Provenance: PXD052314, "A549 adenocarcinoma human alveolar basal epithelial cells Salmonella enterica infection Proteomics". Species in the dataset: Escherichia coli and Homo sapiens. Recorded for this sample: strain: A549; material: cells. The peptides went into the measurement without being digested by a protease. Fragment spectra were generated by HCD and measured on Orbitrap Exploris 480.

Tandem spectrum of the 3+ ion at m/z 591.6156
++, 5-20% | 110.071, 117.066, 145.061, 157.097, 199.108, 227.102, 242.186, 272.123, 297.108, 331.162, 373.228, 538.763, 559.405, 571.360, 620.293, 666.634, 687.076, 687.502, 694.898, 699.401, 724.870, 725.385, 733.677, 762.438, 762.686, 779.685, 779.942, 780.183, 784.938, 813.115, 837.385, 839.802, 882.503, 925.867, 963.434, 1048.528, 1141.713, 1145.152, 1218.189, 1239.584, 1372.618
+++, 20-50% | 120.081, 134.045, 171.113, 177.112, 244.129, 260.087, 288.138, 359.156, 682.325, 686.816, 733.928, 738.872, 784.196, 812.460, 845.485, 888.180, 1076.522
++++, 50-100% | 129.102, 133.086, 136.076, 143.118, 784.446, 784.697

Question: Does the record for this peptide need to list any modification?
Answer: No, there is none to report.

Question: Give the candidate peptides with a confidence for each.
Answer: VGMLPEKDCRYALYD, probability 99%

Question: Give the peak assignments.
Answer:
- a2, 129.102
- y1, 134.045
- imm(Y), 136.076
- b2, 157.097
- b3, 288.138
- y2, 297.108
- b12 2+, 682.325
- y11 2+, 686.816
- b13 2+, 738.872
- y14 2+, 837.385
- y11, 1372.618

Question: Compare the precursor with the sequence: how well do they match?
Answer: The deviation from the calculated m/z of 591.6164 is -1.3 ppm.

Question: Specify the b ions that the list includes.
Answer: b2, b3, b12 and b13.